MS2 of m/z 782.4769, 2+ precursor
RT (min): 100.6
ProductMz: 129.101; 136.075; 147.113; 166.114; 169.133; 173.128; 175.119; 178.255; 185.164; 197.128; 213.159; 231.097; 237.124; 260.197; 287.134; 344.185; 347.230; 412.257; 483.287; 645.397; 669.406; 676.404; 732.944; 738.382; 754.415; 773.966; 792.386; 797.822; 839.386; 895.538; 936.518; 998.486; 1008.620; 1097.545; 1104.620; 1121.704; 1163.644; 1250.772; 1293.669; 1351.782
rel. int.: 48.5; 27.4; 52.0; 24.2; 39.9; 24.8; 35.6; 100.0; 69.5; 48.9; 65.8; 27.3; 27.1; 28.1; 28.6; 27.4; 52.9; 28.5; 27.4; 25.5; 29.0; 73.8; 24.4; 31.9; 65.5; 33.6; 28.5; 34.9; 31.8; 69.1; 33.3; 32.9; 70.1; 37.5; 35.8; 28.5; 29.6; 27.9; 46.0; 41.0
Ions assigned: 129.101 [y1-H2O] | 147.113 [y1] | 185.164 [a2] | 213.159 [b2] | 231.097 [internal-TE] | 260.197 [y2] | 344.185 [internal-LTE] | 347.230 [y3] | 645.397 [y6] | 669.406 [b6] | 676.404 [y12^2] | 732.944 [y13^2] | 773.966 [prec-NH3^2] | 895.538 [y8] | 1008.620 [y9] | 1104.620 [b10] | 1121.704 [y10] | 1351.782 [y12]
Best match: VLTELLLHNAISLK
Confidence in the match: confident
Chemical formula: C72H126N18O20
Observed mass: 1562.939 Da

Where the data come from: Sample details: organism: Saccharomyces cerevisiae. enzyme=trypsin. Which fragmentation method? HCD.